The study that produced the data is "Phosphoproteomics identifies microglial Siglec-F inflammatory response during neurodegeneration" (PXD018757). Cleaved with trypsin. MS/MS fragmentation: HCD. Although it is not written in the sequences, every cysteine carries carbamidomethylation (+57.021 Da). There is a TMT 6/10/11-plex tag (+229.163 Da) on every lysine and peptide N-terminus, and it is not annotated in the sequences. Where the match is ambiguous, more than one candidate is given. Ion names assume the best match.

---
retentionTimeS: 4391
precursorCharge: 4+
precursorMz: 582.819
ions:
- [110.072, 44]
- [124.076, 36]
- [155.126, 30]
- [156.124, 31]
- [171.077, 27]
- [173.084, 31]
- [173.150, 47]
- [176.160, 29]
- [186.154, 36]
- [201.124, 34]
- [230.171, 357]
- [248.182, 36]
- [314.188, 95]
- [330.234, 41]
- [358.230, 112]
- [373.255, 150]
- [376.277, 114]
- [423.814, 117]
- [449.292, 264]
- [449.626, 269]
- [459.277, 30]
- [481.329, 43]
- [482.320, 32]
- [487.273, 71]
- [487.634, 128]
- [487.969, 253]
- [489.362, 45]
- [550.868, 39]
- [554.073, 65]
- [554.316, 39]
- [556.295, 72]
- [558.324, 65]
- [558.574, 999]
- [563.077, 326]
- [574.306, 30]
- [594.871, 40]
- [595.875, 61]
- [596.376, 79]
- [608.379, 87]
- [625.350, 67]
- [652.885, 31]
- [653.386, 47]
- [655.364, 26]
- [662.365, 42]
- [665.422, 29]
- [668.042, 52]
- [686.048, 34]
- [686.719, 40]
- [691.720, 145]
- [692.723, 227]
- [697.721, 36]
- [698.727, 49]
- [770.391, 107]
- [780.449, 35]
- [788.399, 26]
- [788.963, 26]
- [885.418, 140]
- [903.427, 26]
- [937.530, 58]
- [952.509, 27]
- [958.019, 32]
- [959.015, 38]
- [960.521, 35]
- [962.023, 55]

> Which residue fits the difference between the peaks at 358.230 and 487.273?
Gap of 129.043 observed, consistent with residue mass 129.043 for glutamate (E).

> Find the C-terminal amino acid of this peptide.
Lysine, K.

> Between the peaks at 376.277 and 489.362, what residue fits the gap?
Between the peaks lies a gap of 113.085, matching leucine or isoleucine (L/I), for which the residue mass is 113.084.

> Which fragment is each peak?
376.277,y1 +K
489.362,y2 +L
423.814,y3 2+ +K
481.329,y4 2+ +D
373.255,y5 3+ +R
449.292,y7 3+ +LD
487.634,y8 3+ +D
358.230,b1 +Q
487.273,b2 +E
550.868,y5-NH3 2+
608.379,y6-NH3 2+
556.295,b3-H3PO4
655.364,b4-H3PO4
770.391,b5-H3PO4
885.418,b6-H3PO4
330.234,a1
459.277,a2
558.324,parent-H3PO4 4+
230.171,cleaved tag
449.626,y7 3+ M+1

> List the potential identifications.
  QES[+79.9663]VDDLDRDKLK (confident, 99%)